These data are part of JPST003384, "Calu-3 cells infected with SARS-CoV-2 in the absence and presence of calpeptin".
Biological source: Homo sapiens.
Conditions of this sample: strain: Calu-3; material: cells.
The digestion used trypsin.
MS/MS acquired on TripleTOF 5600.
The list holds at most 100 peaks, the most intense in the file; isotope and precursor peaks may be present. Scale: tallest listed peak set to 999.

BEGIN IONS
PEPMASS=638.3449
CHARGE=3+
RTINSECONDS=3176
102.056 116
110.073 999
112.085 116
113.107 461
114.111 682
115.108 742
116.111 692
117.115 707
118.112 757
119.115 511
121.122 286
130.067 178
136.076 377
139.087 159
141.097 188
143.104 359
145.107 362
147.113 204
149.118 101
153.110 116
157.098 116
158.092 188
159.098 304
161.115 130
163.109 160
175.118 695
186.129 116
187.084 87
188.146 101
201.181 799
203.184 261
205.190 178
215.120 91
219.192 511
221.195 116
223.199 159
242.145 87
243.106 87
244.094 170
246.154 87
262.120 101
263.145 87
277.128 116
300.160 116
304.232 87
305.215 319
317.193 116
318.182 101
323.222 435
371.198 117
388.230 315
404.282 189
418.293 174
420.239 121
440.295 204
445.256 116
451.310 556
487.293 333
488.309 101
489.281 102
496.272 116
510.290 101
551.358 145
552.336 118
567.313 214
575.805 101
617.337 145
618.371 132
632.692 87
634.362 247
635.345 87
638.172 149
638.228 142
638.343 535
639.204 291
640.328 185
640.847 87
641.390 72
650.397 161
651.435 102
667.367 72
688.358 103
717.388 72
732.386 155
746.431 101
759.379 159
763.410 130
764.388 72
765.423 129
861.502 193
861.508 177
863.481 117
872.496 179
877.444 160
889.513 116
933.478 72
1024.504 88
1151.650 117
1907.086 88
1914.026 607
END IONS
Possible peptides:
  [iTRAQ8plex]-DREALFNEFVAAAR, firm, 99%
Modified residues: an iTRAQ 8-plex tag on the N-terminus
Molecular formula: C78[13C]7H133N24[15N]O25
Explained intensity: 43%
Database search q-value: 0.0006
Protein match: Transcription elongation regulator 1 (TCERG1, O14776)
Residues: 768-781
Taxon: Homo sapiens
Measured neutral mass: 1912.013 Da
Stretches of unproven order: R2-L5
Ions assigned: 102.056 imm. E, 112.085 imm. R-NH3, 113.107 reporter, 114.111 reporter, 115.108 reporter, 116.111 reporter, 117.115 reporter, 118.112 reporter, 119.115 reporter, 121.122 reporter, 158.092 y1-NH3, 159.098 y3 2+, 175.118 y1, 246.154 y2, 300.160 y3-NH3, 317.193 y3, 371.198 y4-NH3, 388.230 y4, 420.239 b1, 445.256 b5 2+, 487.293 y5, 575.805 b7 2+, 617.337 y6-NH3, 634.362 y6, 638.343 precursor 3+, 640.328 b8 2+, 688.358 b3-NH3, 759.379 b4-NH3, 763.410 y7, 861.502 a5, 877.444 y8, 889.513 b5, 1024.504 y9